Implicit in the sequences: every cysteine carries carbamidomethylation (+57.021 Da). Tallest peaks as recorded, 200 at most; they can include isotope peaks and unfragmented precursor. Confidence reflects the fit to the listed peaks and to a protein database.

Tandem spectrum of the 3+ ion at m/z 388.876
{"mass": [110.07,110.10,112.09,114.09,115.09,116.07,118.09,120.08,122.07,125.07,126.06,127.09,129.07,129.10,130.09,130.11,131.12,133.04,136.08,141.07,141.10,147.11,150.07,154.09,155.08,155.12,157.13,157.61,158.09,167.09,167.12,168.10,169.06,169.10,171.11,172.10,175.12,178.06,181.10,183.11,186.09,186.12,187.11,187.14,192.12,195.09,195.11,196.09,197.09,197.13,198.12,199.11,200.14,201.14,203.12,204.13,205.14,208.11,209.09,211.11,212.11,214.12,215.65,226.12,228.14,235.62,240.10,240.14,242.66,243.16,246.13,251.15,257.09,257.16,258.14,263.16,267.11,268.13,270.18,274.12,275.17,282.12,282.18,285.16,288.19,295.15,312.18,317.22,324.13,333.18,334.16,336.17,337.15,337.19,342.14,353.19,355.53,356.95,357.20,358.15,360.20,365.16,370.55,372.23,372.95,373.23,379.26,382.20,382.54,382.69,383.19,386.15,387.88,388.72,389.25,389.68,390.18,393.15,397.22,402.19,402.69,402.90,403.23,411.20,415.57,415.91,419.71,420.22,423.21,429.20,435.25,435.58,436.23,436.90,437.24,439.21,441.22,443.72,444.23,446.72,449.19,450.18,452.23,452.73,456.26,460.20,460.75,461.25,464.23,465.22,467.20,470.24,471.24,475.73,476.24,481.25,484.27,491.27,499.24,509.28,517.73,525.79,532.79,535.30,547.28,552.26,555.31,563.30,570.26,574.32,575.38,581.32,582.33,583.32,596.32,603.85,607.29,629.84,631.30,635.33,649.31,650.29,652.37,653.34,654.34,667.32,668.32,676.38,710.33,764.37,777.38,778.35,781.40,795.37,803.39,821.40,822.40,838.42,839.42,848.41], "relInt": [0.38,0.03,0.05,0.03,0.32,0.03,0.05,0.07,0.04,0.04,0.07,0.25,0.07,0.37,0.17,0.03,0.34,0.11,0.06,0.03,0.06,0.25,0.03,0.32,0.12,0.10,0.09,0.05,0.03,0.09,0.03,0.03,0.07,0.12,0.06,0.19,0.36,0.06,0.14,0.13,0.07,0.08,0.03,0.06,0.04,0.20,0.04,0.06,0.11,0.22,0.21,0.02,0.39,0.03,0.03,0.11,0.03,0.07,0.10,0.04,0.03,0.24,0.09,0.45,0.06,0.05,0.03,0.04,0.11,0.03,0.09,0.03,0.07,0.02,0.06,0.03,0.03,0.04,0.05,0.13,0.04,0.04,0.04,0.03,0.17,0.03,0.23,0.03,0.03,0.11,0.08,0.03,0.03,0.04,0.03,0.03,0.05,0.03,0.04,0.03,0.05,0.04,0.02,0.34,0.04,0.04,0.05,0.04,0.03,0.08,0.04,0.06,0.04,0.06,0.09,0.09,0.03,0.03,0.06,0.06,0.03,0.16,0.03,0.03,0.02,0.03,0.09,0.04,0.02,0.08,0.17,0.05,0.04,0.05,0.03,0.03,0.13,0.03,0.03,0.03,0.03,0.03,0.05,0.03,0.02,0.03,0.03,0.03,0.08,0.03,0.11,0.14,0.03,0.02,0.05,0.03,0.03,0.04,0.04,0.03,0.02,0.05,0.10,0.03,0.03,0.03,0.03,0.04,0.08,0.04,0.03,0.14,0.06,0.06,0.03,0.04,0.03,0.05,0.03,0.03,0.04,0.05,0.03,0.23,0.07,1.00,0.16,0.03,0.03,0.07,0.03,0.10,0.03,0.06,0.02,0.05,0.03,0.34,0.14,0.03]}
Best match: VNIGQGSHPQK [0.99]
Molecular formula: C49H81N17O16; Calculated mass: 1163.6047 Da; Intensity explained: 21%; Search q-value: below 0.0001; Source protein: Filamin-B (FLNB, O75369); Stretches of unproven order: V1-N2
Interpreted peaks: 147.11 y1+ +K, 275.17 y2+ +Q, 372.23 y3+ +P, 509.28 y4+ +H, 596.32 y5+ +S, 653.34 y6+ +G, 781.40 y7+ +Q, 838.42 y8+ +G, 419.71 y8++, 214.12 b2+ +VN, 129.10 y1-H2O+, 130.09 y1-NH3+, 257.16 y2-H2O+, 258.14 y2-NH3+, 491.27 y4-H2O+, 635.33 y6-H2O+, 764.37 y7-NH3+, 382.20 y7-H2O++, 382.69 y7-NH3++, 821.40 y8-NH3+, 197.09 b2-NH3+, 186.12 a2+, 110.07 H immonium, 130.11 y1-H2O+ M+1, 373.23 y3+ M+1, 383.19 y7-NH3++ M+1, 654.34 y6+ M+1, 822.40 y8-NH3+ M+1, 839.42 y8+ M+1

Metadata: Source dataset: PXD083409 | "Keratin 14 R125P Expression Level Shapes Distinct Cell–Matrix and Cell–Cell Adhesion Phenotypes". Source organism: Homo sapiens. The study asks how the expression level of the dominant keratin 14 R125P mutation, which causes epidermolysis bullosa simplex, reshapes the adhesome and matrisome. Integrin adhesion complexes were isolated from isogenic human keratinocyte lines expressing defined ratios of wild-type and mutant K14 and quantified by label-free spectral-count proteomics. Cells grown 72 h, crosslinked with DTBP, lysed in RIPA, cell bodies washed off, adhesion complexes scraped, acetone-precipitated, in-gel trypsin digested; nanoLC-MS/MS (UltiMate 3000, Q Exactive HF, 60 min gradient), Mascot/Scaffold spectral counting. Sample conditions: material: integrin adhesion complexes from keratinocytes; time: 72 h culture; extract: DTBP-crosslinked integrin adhesion complex isolation, in-gel trypsin digestion. The protease used was trypsin. Spectra from Q Exactive HF.